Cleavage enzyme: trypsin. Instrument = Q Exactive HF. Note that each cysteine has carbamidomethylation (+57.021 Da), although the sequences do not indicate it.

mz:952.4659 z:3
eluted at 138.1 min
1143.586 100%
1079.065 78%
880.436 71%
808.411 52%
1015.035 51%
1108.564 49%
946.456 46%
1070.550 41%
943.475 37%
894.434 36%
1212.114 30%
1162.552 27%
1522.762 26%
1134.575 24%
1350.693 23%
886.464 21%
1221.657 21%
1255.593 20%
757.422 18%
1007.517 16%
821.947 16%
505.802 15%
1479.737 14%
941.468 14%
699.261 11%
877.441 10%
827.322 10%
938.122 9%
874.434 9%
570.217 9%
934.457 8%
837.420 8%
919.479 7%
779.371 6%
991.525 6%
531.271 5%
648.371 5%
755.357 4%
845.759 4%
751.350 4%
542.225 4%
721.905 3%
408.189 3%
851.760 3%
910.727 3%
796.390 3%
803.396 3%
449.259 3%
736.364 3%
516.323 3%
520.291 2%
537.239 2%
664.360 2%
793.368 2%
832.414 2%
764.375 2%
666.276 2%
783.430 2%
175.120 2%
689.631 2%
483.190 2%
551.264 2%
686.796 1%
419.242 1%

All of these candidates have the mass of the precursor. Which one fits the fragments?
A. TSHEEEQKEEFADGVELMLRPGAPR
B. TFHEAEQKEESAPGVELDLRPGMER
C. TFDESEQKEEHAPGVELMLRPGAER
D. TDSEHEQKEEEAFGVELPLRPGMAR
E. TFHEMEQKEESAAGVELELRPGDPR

D - TDSEHEQKEEEAFGVELPLRPGMAR. b and y ions matched to peaks: 4 for A, 1 for B, 2 for C, 16 for D and 1 for E.

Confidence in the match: 0.99
Matched peaks: y20^2 (1143.586), y19^2 (1079.065), y23^3 (880.436), y18^2 (1015.035), parent-H2O^3 (946.456), y19-NH3^2 (1070.550), y21^2 (1212.114), y20-H2O^2 (1134.575), y16^2 (886.464), y14^2 (757.422), y15^2 (821.947), y9^2 (505.802), b6 (699.261), b7 (827.322), b5 (570.217), y5 (531.271), y12^2 (648.371), a5 (542.225), y13^2 (721.905), y8^2 (449.259), y7-NH3 (783.430), y1 (175.120)